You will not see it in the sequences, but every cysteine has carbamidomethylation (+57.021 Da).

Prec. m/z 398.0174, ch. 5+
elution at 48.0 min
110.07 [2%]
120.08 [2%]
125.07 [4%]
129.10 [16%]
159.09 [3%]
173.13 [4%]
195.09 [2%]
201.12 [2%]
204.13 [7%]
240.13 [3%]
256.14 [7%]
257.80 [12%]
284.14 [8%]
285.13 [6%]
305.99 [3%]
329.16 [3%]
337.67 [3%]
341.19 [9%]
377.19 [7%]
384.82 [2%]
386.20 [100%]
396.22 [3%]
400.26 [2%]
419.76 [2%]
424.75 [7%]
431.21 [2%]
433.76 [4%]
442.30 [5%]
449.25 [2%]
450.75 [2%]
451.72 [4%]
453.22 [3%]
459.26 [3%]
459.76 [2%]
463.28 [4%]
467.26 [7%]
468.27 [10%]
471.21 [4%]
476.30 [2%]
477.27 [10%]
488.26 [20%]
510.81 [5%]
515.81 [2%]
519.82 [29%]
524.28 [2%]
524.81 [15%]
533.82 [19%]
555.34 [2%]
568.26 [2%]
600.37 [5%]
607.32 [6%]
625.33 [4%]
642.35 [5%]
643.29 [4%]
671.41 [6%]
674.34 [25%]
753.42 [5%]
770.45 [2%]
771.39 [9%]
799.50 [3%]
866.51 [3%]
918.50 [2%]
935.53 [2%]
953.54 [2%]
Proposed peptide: EGVKAGTKLSLMPWFHGK - 0.90
Formula: C92H144N24O23S
Theoretical neutral mass: 1985.0557 Da
Precursor mass error: -2.5 ppm
Share of listed intensity explained: 69%
Bonds covered: 6 of 17
Source protein: Tyrosine-protein kinase CSK (CSK, P41240)
Organism: Homo sapiens
Residues whose order the peaks leave open: E1-L11, G17-K18
Fragment annotation: 386.20 -> y6++, 674.34 -> y5, 488.26 -> y4, 533.82 -> b11-H2O++, 129.10 -> y1-H2O, 257.80 -> y6+++, 477.27 -> b10-H2O++, 771.39 -> y6, 341.19 -> y3, 284.14 -> PW internal, 256.14 -> PW-CO internal, 467.26 -> b5-H2O, 204.13 -> y2, 285.13 -> FH internal, 442.30 -> KLSL internal, 753.42 -> b8-H2O, 433.76 -> b9-H2O++, 625.33 -> b7-H2O, 451.72 -> y7++, 173.13 -> LS-CO internal, 471.21 -> WFH internal, 396.22 -> b4-H2O, 159.09 -> immonium W, 337.67 -> y5++, 866.51 -> b9-H2O, 329.16 -> y5-NH3++, 110.07 -> immonium H, 201.12 -> LS internal, 431.21 -> PWF internal, 953.54 -> b10-H2O, 524.28 -> b6-H2O, 400.26 -> GTKL internal, 120.08 -> immonium F, 195.09 -> HG internal

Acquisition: The sample was obtained from Homo sapiens. Proteins were digested with trypsin. Fragmented by HCD.